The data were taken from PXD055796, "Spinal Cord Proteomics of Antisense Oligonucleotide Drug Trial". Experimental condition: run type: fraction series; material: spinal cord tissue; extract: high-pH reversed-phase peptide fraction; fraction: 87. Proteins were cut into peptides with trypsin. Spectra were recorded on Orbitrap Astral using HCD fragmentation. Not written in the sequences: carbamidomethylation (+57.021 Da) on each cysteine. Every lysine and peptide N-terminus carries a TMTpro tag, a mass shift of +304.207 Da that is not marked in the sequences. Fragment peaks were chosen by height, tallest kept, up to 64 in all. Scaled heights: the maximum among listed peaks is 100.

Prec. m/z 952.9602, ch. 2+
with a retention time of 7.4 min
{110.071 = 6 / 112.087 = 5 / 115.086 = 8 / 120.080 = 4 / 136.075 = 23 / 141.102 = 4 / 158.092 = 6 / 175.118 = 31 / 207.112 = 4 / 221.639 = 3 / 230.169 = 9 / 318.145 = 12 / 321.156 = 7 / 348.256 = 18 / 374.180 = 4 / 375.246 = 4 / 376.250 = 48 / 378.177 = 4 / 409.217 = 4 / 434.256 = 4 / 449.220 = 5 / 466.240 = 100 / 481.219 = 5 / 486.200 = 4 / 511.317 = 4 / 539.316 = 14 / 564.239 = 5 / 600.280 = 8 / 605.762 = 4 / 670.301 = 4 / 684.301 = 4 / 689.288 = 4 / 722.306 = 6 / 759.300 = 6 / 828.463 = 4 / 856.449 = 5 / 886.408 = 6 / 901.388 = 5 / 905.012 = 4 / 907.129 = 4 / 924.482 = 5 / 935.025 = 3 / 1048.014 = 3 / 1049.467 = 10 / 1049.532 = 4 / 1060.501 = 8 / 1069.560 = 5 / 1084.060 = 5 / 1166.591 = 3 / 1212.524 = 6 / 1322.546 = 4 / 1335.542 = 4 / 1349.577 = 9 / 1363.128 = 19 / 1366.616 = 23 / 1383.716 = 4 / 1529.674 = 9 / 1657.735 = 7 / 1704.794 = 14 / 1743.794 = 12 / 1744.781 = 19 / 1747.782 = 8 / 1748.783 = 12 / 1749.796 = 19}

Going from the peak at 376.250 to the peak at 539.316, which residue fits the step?
A gap of 163.066 fits tyrosine (Y), residue mass 163.063.

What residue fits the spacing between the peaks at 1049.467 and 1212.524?
Delta = 163.057; match: tyrosine (Y) (residue mass 163.063).

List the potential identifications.
AYPGYYFTGDGAYR [secure]

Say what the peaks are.
immonium R-17 (112.087) | immonium F (120.080) | immonium Y (136.075) | y1-17 (158.092) | y1 (175.118) | YPG internal (318.145) | y2-17 (321.156) | a1 (348.256) | b1 (376.250) | y3 (409.217) | y4-17 (449.220) | y4 (466.240) | a2 (511.317) | b2 (539.316) | y5-17 (564.239) | y7-17 (722.306) | b5 (856.449) | y8 (886.408) | y9 (1049.467) | b7 (1166.591) | y10 (1212.524) | y12-17 (1349.577) | y12 (1366.616) | y13 (1529.674)

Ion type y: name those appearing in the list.
y1, y3, y4, y8, y9, y10, y12 and y13.

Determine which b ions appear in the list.
b1, b2, b5 and b7.

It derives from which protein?
Acetyl-coenzyme A synthetase 2-like, mitochondrial (ACSS1, Q9NUB1), residues 524 to 537.